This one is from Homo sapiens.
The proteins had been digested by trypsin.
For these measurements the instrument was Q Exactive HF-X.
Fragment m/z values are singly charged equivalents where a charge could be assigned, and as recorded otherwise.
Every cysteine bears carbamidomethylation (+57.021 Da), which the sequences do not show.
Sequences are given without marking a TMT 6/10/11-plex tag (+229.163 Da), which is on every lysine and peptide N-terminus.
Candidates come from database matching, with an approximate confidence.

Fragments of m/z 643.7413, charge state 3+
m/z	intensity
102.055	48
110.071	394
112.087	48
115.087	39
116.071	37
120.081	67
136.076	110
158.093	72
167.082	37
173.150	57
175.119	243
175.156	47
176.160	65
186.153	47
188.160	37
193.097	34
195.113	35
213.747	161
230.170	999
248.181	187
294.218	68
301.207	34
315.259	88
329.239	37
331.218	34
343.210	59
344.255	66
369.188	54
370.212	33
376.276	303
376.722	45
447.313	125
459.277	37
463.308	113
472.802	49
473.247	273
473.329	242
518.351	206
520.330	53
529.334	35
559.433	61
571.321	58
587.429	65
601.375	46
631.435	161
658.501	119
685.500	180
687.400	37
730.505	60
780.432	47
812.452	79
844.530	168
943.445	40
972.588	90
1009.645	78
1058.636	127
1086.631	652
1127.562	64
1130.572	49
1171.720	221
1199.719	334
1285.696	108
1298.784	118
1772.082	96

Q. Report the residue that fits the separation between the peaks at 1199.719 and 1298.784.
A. They sit 99.065 apart, and that matches valine (V) (residue mass 99.068).

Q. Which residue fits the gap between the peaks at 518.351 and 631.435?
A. Difference 113.084, in line with leucine or isoleucine (L/I) (residue mass 113.084).

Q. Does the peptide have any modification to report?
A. No reportable modification.

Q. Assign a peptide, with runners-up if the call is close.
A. AAKDGANIVIAAK
Reliability: high, 99%
Competing matches: none

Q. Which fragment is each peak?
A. 376.276 -> y1 +K, 447.313 -> y2 +A, 518.351 -> y3 +A, 631.435 -> y4 +I, 730.505 -> y5 +V, 301.207 -> b1 +A, 844.530 -> b4 +AKD, 972.588 -> b6 +GA, 1086.631 -> b7 +N, 1199.719 -> b8 +I, 1298.784 -> b9 +V, 1058.636 -> a7, 1171.720 -> a8, 230.170 -> cleaved tag